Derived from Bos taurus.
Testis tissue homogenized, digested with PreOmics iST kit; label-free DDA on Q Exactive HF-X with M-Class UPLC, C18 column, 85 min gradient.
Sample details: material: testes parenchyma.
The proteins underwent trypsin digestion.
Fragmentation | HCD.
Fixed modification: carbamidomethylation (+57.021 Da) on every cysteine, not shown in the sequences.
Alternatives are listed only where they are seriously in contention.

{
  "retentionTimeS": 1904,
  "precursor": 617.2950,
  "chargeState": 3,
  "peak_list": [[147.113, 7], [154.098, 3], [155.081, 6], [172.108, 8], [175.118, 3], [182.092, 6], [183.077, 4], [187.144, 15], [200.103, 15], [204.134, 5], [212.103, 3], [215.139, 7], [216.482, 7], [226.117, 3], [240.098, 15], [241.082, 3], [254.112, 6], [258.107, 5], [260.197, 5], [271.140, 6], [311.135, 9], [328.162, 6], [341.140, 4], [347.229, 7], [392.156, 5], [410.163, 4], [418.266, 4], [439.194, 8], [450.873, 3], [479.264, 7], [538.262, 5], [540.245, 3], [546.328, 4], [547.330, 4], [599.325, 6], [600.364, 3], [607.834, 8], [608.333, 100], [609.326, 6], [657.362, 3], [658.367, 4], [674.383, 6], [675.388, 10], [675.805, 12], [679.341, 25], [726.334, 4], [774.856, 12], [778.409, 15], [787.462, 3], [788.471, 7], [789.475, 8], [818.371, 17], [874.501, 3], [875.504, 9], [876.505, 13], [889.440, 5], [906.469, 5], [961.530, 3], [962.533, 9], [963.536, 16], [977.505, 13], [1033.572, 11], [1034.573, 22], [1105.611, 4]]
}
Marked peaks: 175.118 is y1 +R | 675.805 is y12²⁺ | 726.334 is y13²⁺ +T | 774.856 is y14²⁺ +P | 818.371 is y15²⁺ +S | 215.139 is b2 +TL | 187.144 is a2
Candidate peptides:
1) TLSPTPSAEGYQDGRDR (confidence 90%)
Mods: none
Chemical formula: C76H120N24O30
Error: +1.6 ppm
Explained intensity: 12%
Bonds covered: 5 of 16
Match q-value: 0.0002
Protein: Actin binding LIM protein 1 (ABLIM1, A0A3Q1MQ81)
Protein's organism: Bos taurus
Order not fixed by the main ion series: T1-L2, P6-D16
Probably co-isolated: QAASSLQQASLK [z=2] - 147.113 is y1 | 200.103 is b2 | 260.197 is y2 | 271.140 is b3 | 347.229 is y3 | 418.266 is y4 | 546.328 is y5 | 674.383 is y6 | 787.462 is y7 | 874.501 is y8 | 961.530 is y9